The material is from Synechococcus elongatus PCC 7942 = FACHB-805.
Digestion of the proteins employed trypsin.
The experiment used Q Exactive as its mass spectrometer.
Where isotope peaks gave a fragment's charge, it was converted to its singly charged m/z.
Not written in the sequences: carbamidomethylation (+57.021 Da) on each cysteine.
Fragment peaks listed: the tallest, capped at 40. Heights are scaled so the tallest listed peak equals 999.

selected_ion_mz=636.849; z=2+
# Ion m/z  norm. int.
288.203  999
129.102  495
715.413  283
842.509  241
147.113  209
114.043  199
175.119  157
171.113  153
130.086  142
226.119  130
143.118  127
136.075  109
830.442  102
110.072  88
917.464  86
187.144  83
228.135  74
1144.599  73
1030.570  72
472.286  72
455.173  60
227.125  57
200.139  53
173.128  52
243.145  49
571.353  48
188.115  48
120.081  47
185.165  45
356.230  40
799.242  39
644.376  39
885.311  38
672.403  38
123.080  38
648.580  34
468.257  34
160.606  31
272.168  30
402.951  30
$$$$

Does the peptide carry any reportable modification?
Yes. On the peptide: deamidation on N5.

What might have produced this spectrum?
KNLSN[Deamidated]AGIADIR (confident)

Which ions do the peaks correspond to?
internal GI-CO (143.118); internal GI (171.113); y1 (175.119); internal NL-CO (200.139); b2-NH3 (226.119); internal NL (228.135); b2 (243.145); y2 (288.203); b3 (356.230); y6 (644.376); y7 (715.413); y8 (830.442); y9 (917.464); y10 (1030.570); y11 (1144.599)